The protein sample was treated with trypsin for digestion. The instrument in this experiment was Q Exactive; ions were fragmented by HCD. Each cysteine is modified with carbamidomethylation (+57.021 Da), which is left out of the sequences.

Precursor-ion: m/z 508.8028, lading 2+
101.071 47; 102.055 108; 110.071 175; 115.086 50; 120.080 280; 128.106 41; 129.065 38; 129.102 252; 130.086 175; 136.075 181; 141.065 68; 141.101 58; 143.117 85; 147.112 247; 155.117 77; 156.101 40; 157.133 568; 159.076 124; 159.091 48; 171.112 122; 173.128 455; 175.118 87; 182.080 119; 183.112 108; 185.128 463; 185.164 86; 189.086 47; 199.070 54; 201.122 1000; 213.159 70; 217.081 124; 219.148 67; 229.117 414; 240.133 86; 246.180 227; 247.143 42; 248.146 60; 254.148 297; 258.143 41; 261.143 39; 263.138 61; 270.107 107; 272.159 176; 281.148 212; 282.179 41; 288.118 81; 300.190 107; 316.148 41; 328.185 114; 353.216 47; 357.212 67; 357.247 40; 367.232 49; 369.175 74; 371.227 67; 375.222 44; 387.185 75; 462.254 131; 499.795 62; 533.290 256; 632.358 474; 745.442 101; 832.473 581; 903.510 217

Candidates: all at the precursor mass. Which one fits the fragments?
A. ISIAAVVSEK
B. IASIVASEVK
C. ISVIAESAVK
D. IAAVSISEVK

IASIVASEVK (B). How many b and y ions match? 5 for A, 11 for B, 6 for C and 7 for D.

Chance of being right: 0.99
Interpreted peaks: 201.122: int. SI, 832.473: y(8), 157.133: a(2), 632.358: y(6), 185.128: b(2), 173.128: int. SI-CO, 229.117: int. EV, 254.148: b(3)-H2O, 533.290: y(5), 129.102: y(1)-H2O, 147.112: y(1), 246.180: y(2), 903.510: y(9), 272.159: b(3), 130.086: y(1)-NH3, 462.254: y(4), 217.081: int. SE, 159.076: int. AS, 171.112: int. VA, 102.055: immonium E, 183.112: int. SI-H2O, 300.190: int. SIV, 270.107: int. ASE-H2O, 745.442: y(7), 185.164: int. IV-CO, 143.117: int. VA-CO, 288.118: int. ASE, 387.185: int. VASE, 213.159: int. IV, 141.065: int. AS-H2O, 371.227: int. ASIV, 357.212: y(3)-H2O, 499.795: parent-H2O++, 199.070: int. SE-H2O, 367.232: b(4)-H2O, 189.086: int. SE-CO, 375.222: y(3), 282.179: int. SIV-H2O, 258.143: y(5)-H2O++, 316.148: int. SEV